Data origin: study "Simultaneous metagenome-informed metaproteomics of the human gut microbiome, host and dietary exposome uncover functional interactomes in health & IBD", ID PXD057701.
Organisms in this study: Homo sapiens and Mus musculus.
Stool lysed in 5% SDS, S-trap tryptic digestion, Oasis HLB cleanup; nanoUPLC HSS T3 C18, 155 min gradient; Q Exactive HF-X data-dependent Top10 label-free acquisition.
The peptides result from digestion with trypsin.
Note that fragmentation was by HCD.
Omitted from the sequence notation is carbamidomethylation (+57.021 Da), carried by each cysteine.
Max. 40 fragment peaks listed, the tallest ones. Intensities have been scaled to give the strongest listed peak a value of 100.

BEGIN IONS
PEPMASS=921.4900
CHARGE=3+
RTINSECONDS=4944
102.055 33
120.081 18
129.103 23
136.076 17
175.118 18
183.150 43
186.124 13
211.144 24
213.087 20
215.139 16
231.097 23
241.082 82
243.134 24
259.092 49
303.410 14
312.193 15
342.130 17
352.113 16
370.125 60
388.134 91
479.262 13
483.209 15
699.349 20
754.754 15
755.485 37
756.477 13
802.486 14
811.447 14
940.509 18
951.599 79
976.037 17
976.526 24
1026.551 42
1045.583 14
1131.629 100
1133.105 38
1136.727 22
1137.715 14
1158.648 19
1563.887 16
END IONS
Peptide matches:
- EEELPITACGVYTYGKPVPGLVTLR	highly likely, 90%
Modified residues: only the fixed ones
Molecular formula: C125H200N30O38S
Error: +4.4 ppm
Share of listed intensity explained: 74%
Protein: Pregnancy zone protein (Pzp, Q61838)
Position in protein: 241-265
Protein's organism: Mus musculus
Neutral mass: 2761.448 Da
Termini: one end was not made by the enzyme
Residues whose order the peaks leave open: P5-I6, C9-V11, Y12-Y14, G15-K16, P17-V18, P19-L24
Matched peaks: a_1 102.055 | Y immonium 136.076 | y_1 175.118 | int. LP-CO 183.150 | y_3-H2O²⁺ 186.124 | int. LP 211.144 | int. IT 215.139 | a_2 231.097 | b_2-H2O 241.082 | int. EL 243.134 | b_2 259.092 | int. PIT 312.193 | b_3-H2O 370.125 | b_3 388.134 | b_4-H2O 483.209 | y_7 755.485 | y_17²⁺ 940.509 | y_9 951.599 | y_18²⁺ 976.037 | y_19²⁺ 1026.551 | y_21²⁺ 1131.629 | y_11 1136.727 | y_14 1563.887